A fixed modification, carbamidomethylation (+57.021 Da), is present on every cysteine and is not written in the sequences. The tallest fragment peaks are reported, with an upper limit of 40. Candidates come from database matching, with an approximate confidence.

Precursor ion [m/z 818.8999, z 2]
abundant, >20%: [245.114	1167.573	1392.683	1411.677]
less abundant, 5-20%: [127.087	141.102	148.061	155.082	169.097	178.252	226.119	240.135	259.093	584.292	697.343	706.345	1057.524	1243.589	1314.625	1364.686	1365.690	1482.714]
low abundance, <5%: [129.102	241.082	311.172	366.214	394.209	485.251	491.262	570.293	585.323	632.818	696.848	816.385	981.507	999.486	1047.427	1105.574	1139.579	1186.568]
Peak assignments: 148.06: y1 | 245.11: y2 | 816.39: y8 | 1057.52: y10 | 1186.57: y11 | 1243.59: y12 | 1314.63: y13 | 1411.68: y14 | 706.35: y14^2+ | 1482.71: y15 | 155.08: b2 | 226.12: b3 | 394.21: b5 | 1105.57: b12 | 1392.68: b15 | 696.85: b15^2+ | 697.34: y14-H2O^2+ | 127.09: a2 | 366.21: a5 | 1364.69: a15 | 141.10: PA-CO internal | 169.10: PA internal | 240.14: APA internal | 1365.69: a15 isotope
First choice: GPAPAGEQLRGATGEPE
ID confidence: high, 99%
Modifications: none
Chemical formula: C68H109N21O26
Calculated mass: 1635.7853 Da
Precursor mass error: -0.0 ppm
Bonds covered: 10 of 16
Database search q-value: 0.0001
Taxon: Homo sapiens
Observed mass: 1635.785 Da
Order not fixed by the main ion series: G1-P2, Q8-L9, R10-A12, T13-E15

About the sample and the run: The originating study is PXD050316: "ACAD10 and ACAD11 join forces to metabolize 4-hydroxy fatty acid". Sample: Homo sapiens. Experimental condition: material: cell lysate affinity pull-down; extract: anti-HA pull-down. Proteins were proteolysed with Glu-C. Note that the data were acquired on Orbitrap Fusion Lumos with HCD fragmentation.